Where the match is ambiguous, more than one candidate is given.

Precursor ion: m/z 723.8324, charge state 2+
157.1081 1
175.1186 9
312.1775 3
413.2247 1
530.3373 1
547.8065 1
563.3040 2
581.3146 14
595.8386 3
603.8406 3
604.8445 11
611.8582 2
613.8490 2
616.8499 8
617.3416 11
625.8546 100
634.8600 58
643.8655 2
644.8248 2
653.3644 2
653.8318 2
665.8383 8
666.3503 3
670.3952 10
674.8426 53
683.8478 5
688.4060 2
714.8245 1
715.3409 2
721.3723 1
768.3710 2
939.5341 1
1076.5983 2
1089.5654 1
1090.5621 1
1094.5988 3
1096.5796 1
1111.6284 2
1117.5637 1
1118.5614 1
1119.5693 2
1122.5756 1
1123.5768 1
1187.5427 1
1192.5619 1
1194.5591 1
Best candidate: [TMTpro]-S[Phospho]RAS[Phospho]PATHR 99%
Mods: a TMTpro tag on the N-terminus, phosphorylation on S1 and phosphorylation on S4
Theoretical neutral mass: 1445.6502 Da
Error: +0.0 ppm
Matched intensity: 25%
Bonds covered: 4 of 8
Protein: Serine/arginine repetitive matrix protein 2 (SRRM2, Q9UQ35)
Location: 1866-1874
Protein's organism: Homo sapiens
Observed mass: 1445.650 Da
Residues the ladder does not order: S1-S4, P5-A6
Peaks accounted for: 157.11 (y1-H2O) | 175.12 (y1) | 312.18 (y2) | 413.22 (y3) | 530.34 (b2-H3PO4) | 563.30 (y5-H2O) | 581.31 (y5) | 674.84 (parent-H3PO4++) | 714.82 (parent-H2O++) | 721.37 (y7-H3PO4) | 768.37 (b4-H3PO4)

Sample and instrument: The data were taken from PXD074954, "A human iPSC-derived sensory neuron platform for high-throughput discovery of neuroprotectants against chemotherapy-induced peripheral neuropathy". Source species: Homo sapiens. Recorded for this sample: run type: fraction series; extract: Fe-NTA phosphopeptide enrichment; fraction: 17. Protease for the digest: trypsin. Instrument and fragmentation method: Orbitrap Ascend, HCD.